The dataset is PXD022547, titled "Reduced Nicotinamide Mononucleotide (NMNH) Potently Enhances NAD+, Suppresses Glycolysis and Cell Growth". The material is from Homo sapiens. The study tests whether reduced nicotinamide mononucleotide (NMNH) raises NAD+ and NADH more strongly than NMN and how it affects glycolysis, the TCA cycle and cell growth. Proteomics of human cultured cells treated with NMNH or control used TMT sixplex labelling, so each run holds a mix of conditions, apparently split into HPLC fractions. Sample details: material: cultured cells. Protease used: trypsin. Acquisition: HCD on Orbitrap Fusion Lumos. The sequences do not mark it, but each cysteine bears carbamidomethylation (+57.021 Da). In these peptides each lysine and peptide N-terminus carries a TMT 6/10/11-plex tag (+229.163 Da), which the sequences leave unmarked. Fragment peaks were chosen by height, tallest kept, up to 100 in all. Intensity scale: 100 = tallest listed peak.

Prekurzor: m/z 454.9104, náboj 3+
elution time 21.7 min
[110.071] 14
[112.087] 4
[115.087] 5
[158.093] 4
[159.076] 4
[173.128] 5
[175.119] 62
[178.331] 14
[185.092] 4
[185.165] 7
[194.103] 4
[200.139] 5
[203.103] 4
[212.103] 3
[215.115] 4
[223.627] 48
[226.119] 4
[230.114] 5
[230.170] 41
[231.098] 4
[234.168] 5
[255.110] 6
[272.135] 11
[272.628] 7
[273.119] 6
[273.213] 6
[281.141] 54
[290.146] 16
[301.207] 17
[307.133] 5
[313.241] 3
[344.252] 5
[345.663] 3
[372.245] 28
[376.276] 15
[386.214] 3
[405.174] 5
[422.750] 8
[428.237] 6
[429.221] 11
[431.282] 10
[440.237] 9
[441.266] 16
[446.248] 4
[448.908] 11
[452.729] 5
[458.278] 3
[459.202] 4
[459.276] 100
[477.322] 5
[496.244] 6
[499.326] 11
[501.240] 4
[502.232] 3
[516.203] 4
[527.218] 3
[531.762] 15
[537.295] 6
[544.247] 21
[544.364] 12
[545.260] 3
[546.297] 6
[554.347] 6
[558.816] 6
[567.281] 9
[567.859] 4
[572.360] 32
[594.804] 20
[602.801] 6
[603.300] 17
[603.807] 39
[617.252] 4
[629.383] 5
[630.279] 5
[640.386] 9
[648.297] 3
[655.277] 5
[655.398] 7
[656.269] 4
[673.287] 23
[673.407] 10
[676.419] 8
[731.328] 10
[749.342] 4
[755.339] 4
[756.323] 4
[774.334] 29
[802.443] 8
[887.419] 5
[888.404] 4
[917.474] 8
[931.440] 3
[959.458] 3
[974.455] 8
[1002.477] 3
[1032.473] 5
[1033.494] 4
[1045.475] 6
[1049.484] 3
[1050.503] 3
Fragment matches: 175.119 = y1 +R | 290.146 = y2 +D | 446.248 = y3 +R | 223.627 = y3^2+ | 281.141 = y4^2+ +D | 345.663 = y5^2+ +E | 452.729 = y7^2+ +LT | 496.244 = y8^2+ +S | 531.762 = y9^2+ +A | 301.207 = b1 +A | 372.245 = b2 +A | 459.276 = b3 +S | 572.360 = b4 +L | 673.407 = b5 +T | 802.443 = b6 +E | 917.474 = b7 +D | 537.295 = b8^2+ +R | 594.804 = b9^2+ +D | 158.093 = y1-17 | 272.135 = y2-18 | 273.119 = y2-17 | 428.237 = y3-18 | 429.221 = y3-17 | 215.115 = y3-17^2+ | 544.247 = y4-17 | 272.628 = y4-17^2+ | 673.287 = y5-17 | 774.334 = y6-17 | 887.419 = y7-17 | 974.455 = y8-17 | 441.266 = b3-18 | 554.347 = b4-18 | 655.398 = b5-18 | 273.213 = a1 | 344.252 = a2 | 431.282 = a3 | 544.364 = a4 | 448.908 = precursor-18^3+ | 159.076 = internal AS | 203.103 = internal TE-28 | 231.098 = internal TE | 516.203 = internal EDRD | 112.087 = Imm-R-17 | 230.170 = whole tag
Likeliest peptide: AASLTEDRDR
Estimated probability: 99%
Mods: only the fixed ones | Formula: C52[13C]4H96N17[15N]O21 | Calculated monoisotopic mass: 1361.7102 Da | Mass error: -0.6 ppm | Intensity explained: 67% | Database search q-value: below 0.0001 | Species: Homo sapiens | Measured neutral mass: 1361.709 Da